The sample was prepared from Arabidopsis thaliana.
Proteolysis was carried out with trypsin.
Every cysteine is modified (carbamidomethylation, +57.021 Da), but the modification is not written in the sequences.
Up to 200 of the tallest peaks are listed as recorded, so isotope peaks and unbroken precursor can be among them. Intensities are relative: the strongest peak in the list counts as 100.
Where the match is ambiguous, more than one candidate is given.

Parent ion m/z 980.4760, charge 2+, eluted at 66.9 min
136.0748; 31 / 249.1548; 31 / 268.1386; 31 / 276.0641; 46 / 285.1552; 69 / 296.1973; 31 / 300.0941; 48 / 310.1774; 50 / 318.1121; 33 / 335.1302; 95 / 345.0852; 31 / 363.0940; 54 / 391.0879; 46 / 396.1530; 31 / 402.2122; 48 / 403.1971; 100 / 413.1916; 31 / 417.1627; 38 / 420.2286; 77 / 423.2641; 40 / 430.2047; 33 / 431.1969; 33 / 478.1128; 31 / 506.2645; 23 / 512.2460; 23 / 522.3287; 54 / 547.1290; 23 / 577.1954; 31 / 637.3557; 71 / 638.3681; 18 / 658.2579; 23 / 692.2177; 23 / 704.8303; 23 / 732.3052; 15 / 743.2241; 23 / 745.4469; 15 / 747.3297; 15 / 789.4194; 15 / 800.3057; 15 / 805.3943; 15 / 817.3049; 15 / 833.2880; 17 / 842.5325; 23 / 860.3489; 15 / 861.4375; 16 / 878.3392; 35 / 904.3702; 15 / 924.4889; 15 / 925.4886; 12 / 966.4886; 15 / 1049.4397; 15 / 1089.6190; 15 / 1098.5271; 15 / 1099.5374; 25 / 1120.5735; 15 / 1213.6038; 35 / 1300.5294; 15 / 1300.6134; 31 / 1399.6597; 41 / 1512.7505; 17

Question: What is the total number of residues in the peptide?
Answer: Its length is 17 residues.

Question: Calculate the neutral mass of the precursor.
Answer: 1958.937 Da [(m/z − 1.00728) × 2].

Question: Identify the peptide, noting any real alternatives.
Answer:
1. LNGYIVSDCDSVDVLYK - 0.99

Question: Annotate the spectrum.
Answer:
y2 310.1774
y3 423.2641
y4 522.3287
y5 637.3557
y9 1098.5271
y12 1399.6597
y13 1512.7505
b3 285.1552
b4-H2O 430.2047
b4-NH3 431.1969
internal-DSVD 417.1627
imm Y 136.0748

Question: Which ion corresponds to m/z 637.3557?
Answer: m/z 637.3557: y5, the last 5 residues (DVLYK), charge 1+.

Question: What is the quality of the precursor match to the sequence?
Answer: The m/z calculates to 980.4720, so the error is +4.0 ppm.

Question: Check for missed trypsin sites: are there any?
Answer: There are none.